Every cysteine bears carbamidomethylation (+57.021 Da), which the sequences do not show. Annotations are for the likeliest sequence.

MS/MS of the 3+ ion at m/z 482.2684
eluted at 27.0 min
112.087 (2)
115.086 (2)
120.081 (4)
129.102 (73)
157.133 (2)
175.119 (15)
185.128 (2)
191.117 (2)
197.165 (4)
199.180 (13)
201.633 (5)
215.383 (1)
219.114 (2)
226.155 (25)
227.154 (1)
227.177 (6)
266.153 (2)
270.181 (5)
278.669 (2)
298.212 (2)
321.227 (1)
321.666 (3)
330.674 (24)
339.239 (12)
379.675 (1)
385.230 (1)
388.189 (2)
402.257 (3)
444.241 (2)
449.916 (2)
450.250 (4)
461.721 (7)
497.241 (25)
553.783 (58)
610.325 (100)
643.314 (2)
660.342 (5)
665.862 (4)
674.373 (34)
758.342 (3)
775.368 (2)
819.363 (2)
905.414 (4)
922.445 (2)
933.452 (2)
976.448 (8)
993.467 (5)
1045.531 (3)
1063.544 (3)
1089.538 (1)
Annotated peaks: 175.12: y1 +R; 402.26: y3 +AR; 201.63: y3++; 266.15: y4++ +E; 660.34: y5 +E; 330.67: y5++; 775.37: y6 +D; 388.19: y6++; 922.45: y7 +F; 461.72: y7++; 993.47: y8 +A; 497.24: y8++; 553.78: y9++ +I; 610.33: y10++ +I; 674.37: y11++ +K; 449.92: y11+++; 226.16: b2 +PK; 339.24: b3 +I; 385.23: y3-NH3; 643.31: y5-NH3; 321.67: y5-H2O++; 758.34: y6-NH3; 379.68: y6-NH3++; 905.41: y7-NH3; 976.45: y8-NH3; 1089.54: y9-NH3; 665.86: y11-NH3++; 321.23: b3-H2O; 157.13: internal IA-CO; 185.13: internal IA; 191.12: internal AF-CO; 199.18: internal II-CO; 219.11: internal AF; 227.18: internal II; 298.21: internal IIA; 112.09: immonium R-NH3; 120.08: immonium F
ID: PKIIAFDEEARR (confident, 99%)
PTMs: none; Monoisotopic mass: 1443.7834 Da; Error: -0.0 ppm; Matched intensity: 79%; Cleavages seen: 10 of 11; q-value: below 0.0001; From protein: Chaperonin GroEL 4 (groEL4, Q0RB64); Organism: Frankia alni; Measured neutral mass: 1443.783 Da

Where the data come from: Species sampled: Frankia alni ACN14a. Experimental condition: strain: ACN14a. Proteins were proteolysed with trypsin. These spectra were measured on Q Exactive.